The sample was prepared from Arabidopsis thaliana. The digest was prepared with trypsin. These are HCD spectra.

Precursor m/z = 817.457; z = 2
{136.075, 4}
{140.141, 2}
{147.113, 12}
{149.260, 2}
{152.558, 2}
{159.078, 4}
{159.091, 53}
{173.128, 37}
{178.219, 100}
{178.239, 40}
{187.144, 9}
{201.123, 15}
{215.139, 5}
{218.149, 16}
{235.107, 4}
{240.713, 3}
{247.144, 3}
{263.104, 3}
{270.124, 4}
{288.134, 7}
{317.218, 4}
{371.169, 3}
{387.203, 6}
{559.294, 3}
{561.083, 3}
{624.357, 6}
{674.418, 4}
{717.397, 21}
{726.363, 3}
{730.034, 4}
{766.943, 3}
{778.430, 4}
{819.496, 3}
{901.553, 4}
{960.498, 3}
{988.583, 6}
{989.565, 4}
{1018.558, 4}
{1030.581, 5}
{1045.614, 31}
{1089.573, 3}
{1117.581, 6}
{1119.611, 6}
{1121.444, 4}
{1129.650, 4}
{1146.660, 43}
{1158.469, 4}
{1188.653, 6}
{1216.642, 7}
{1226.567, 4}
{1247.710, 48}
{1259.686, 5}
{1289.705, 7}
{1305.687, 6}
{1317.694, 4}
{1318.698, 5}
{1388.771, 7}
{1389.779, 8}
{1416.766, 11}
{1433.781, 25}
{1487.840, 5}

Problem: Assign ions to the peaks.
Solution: {"y1 +K": 147.113, "y2 +A": 218.149, "y3 +V": 317.218, "y6 +PLF": 674.418, "y8 +AR": 901.553, "y9 +S": 988.583, "y10 +G": 1045.614, "y11 +T": 1146.660, "y12 +T": 1247.710, "y12^2": 624.357, "y13 +W": 1433.781, "y13^2": 717.397, "b2 +TV": 201.123, "b3 +W": 387.203, "b9": 960.498, "b12 +PLF": 1317.694, "b13 +V": 1416.766, "a2": 173.128, "a12": 1289.705, "a13": 1388.771, "int. TG": 159.078, "int. FV": 247.144, "int. WT-18": 270.124, "int. WT": 288.134, "imm(W)": 159.091, "b12 13C": 1318.698, "a13 13C": 1389.779}

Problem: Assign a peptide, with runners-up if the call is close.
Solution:
1. TVWTTGSARPLFVAK (confidence 0.99)

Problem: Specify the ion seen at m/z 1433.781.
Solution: The identity of the m/z 1433.781 peak is y13: the last 13 residues (WTTGSARPLFVAK), charge 1+.

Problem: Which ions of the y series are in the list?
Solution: y1, y2, y3, y6, y8, y9, y10, y11, y12 and y13.